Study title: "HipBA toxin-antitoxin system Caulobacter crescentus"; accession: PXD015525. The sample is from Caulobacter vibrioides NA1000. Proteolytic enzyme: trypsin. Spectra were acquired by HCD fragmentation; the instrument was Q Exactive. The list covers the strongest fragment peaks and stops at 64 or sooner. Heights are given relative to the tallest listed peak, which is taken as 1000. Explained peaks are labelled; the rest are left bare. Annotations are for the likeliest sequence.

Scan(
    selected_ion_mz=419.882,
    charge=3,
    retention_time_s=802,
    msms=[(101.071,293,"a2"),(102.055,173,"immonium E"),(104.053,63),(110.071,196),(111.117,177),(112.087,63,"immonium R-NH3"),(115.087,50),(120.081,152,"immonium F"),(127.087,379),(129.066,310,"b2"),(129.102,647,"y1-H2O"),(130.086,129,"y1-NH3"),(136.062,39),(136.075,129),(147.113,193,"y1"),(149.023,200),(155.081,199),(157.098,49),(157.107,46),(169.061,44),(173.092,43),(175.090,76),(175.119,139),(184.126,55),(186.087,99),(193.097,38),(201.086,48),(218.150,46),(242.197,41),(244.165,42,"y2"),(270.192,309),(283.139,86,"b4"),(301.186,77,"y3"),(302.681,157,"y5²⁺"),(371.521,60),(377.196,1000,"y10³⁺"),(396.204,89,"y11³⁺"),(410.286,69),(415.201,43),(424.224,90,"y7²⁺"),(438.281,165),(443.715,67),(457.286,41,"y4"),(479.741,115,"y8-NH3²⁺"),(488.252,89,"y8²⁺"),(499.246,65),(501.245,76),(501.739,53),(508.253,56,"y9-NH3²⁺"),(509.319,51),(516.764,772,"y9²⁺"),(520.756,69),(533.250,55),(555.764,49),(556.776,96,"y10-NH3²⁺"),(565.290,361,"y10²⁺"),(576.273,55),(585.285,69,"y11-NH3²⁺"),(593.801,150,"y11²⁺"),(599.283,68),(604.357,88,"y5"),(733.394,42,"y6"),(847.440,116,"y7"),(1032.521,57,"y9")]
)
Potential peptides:
1. AGPGQNEFRGPK (almost certain, 99%)
Modifications: none; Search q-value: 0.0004